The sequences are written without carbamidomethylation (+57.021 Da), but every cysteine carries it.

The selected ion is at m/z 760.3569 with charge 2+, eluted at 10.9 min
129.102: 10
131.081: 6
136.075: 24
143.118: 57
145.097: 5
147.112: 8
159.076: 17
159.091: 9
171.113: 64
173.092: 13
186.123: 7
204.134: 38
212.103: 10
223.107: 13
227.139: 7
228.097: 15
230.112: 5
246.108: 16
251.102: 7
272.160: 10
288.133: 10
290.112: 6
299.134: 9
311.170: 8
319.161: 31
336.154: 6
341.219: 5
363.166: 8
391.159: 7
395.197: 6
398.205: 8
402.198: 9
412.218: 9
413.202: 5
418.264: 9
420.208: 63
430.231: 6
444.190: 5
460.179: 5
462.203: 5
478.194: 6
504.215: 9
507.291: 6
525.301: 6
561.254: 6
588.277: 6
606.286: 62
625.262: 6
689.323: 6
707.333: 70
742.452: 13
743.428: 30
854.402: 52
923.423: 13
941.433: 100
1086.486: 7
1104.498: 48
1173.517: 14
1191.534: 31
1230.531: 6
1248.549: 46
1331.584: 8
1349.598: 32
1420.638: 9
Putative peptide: VATGSYSFTWTDGK
Chance of being right: 99%
Modifications: none | Error: +0.1 ppm | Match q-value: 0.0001 | Observed mass: 1518.699 Da | Stretches of unproven order: none
Assignments:
129.102 → y1-H2O
131.081 → TG-CO internal
136.075 → imm Y
143.118 → a2
145.097 → AT-CO internal
147.112 → y1
159.076 → TG internal
159.091 → imm W
171.113 → b2
173.092 → AT internal
186.123 → y2-H2O
204.134 → y2
212.103 → ATG-H2O internal
223.107 → SY-CO internal
228.097 → TGS-H2O internal
230.112 → ATG internal
246.108 → TGS internal
251.102 → SY internal
272.160 → b3
288.133 → TW internal
311.170 → b4-H2O
319.161 → y3
336.154 → SFT internal
398.205 → b5-H2O
402.198 → y4-H2O
420.208 → y4
460.179 → WTDG internal
588.277 → y5-H2O
606.286 → y5
689.323 → y6-H2O
707.333 → y6
854.402 → y7
923.423 → y8-H2O
941.433 → y8
1086.486 → y9-H2O
1104.498 → y9
1173.517 → y10-H2O
1191.534 → y10
1230.531 → y11-H2O
1248.549 → y11
1331.584 → y12-H2O
1349.598 → y12
1420.638 → y13

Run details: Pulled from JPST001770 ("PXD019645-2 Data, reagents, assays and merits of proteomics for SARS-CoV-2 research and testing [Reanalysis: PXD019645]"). Protein digestion was performed with trypsin. Analysis was carried out on Orbitrap Fusion Lumos.